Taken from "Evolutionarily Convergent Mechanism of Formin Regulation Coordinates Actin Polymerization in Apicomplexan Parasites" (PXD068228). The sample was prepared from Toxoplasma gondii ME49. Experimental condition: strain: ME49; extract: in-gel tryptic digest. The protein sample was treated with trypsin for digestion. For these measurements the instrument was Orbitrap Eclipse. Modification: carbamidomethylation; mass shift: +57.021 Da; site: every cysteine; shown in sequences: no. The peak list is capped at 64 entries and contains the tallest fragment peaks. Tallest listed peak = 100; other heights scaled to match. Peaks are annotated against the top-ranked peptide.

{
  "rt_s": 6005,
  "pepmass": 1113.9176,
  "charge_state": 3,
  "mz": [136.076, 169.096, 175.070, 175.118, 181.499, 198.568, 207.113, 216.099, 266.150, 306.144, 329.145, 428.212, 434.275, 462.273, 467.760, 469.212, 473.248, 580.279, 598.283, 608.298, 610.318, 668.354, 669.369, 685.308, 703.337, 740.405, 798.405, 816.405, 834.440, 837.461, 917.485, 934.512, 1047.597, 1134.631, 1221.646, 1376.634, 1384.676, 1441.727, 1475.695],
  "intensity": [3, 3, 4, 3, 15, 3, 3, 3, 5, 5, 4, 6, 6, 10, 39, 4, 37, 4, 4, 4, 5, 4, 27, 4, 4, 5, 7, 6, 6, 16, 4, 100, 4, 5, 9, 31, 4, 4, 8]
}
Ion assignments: 169.10: internal-PA, 175.07: b_2, 175.12: y_1, 216.10: internal-SQ, 266.15: internal-PPA, 329.15: b_4-H2O, 428.21: b_5-H2O, 462.27: internal-PPAPV, 467.76: y_10++, 473.25: y_5, 669.37: y_7, 740.41: y_8, 816.41: b_9-H2O, 837.46: y_9, 917.49: y_10-NH3, 934.51: y_10, 1047.60: y_11, 1134.63: y_12
Putative peptide: SSATVTSSLPSLPTSLSSLSSQSSLPPAPVPGSGR, probability 90%
Modified residues: none
Calculated monoisotopic mass: 3338.7205 Da
Cleavages seen: 9 of 34
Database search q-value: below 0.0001
Precursor neutral mass: 3338.731 Da
Order not fixed by the main ion series: A3-S23, P29-V30, P31-G34